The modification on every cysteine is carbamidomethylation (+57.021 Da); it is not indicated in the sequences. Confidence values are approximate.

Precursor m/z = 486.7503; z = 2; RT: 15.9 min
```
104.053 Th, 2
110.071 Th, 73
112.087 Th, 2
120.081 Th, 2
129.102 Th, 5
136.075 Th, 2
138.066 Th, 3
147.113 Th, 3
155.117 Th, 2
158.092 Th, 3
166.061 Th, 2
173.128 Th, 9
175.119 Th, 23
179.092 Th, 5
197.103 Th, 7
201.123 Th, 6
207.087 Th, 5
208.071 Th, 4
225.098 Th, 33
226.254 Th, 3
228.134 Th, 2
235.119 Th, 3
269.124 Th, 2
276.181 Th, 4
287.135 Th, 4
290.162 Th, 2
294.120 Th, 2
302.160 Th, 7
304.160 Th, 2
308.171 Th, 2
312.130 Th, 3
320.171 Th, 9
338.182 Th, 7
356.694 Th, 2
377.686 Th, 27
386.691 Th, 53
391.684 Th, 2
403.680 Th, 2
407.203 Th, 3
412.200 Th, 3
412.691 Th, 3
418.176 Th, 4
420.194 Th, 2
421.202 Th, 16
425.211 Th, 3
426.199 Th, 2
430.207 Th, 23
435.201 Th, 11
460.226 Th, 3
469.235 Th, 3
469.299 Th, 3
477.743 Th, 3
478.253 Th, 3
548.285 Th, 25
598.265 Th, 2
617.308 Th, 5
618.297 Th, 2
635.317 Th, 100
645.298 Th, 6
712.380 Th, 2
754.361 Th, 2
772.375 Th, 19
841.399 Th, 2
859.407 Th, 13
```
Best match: LSHSIMER 99%
Mods: none | Chemical formula: C40H69N13O13S | Precursor error: +0.2 ppm | Bonds covered: 7 of 7 | Order not fixed by the main ion series: none
Explained peaks:
m/z 104.053: Imm-M
m/z 110.071: Imm-H
m/z 112.087: Imm-R-NH3
m/z 158.092: y1-NH3
m/z 173.128: a2
m/z 175.119: y1
m/z 197.103: internal SH-CO
m/z 201.123: b2
m/z 207.087: internal SH-H2O
m/z 225.098: internal SH
m/z 287.135: y2-NH3
m/z 294.120: internal SHS-H2O
m/z 304.160: y2
m/z 312.130: internal SHS
m/z 320.171: b3-H2O
m/z 338.182: b3
m/z 377.686: y6-H2O++
m/z 386.691: y6++
m/z 407.203: b4-H2O
m/z 418.176: y3-NH3
m/z 421.202: y7-H2O++
m/z 425.211: b4
m/z 430.207: y7++
m/z 435.201: y3
m/z 477.743: prec-H2O++
m/z 548.285: y4
m/z 617.308: y5-H2O
m/z 635.317: y5
m/z 754.361: y6-H2O
m/z 772.375: y6
m/z 841.399: y7-H2O
m/z 859.407: y7

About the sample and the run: The proteins had been digested by trypsin. MS instrument: Orbitrap Exploris 480.